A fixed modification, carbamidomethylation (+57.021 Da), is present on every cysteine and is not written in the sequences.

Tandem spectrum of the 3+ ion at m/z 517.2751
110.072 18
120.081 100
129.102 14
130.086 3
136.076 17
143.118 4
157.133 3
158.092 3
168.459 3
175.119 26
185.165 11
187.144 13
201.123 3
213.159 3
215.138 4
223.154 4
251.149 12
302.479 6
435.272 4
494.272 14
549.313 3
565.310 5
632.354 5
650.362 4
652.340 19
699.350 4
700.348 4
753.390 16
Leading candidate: HLLANTFTSAYVRG (confidence 0.99)
Mods: none | Theoretical neutral mass: 1548.8049 Da | Observed mass: 1548.803 Da | Order not shown by the fragments: H1-L2, L3-A4, Y11-G14
Peak assignments:
ion	m/z
Imm-F	120.081
y(6)+	652.340
Imm-H	110.072
Imm-Y	136.076
y(7)+	753.390
y(4)+	494.272
b(2)+	251.149
y(5)+	565.310
b(6)-H2O+	632.354
b(6)+	650.362
b(4)+	435.272
a(2)+	223.154
b(5)+	549.313

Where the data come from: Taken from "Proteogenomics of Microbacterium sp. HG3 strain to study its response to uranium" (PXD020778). Source organism: Microbacterium sp. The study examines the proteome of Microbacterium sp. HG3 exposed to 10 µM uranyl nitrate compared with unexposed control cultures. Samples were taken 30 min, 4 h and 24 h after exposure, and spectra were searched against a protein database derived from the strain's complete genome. Enzyme used for proteolysis: trypsin. Recorded on Q Exactive HF.